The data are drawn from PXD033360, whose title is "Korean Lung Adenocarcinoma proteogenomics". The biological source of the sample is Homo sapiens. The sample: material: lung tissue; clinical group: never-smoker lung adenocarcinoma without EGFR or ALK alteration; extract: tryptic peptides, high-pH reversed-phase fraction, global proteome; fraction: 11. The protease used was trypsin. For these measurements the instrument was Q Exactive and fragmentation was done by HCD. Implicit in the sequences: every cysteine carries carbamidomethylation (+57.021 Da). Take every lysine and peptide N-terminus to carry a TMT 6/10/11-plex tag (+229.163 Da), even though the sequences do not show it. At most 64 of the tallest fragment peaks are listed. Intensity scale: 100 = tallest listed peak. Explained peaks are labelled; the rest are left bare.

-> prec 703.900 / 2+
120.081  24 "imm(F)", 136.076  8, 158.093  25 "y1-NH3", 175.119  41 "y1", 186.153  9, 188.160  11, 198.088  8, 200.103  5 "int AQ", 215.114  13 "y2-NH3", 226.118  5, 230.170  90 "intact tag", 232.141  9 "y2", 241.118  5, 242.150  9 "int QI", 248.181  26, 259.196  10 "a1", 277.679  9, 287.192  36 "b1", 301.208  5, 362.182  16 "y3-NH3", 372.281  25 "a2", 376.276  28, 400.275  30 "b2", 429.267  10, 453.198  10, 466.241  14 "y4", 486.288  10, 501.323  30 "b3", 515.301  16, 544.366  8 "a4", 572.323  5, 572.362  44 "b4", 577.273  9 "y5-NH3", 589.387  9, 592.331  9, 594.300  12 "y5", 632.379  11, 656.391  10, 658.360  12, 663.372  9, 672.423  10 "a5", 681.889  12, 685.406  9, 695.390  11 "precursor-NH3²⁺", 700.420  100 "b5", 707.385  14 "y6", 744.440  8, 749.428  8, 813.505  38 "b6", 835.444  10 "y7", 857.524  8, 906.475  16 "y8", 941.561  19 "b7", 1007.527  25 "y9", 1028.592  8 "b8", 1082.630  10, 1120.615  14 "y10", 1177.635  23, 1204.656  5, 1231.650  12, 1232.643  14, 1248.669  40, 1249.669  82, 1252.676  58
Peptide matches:
1. GLTAQIQSFGR: firm, 99%
Mods: only the fixed ones
Elemental formula: C59[13C]4H104N17[15N]O18
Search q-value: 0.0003
From protein: Golgin subfamily B member 1 (GOLGB1, Q14789)
Protein's organism: Homo sapiens
Precursor neutral mass: 1405.785 Da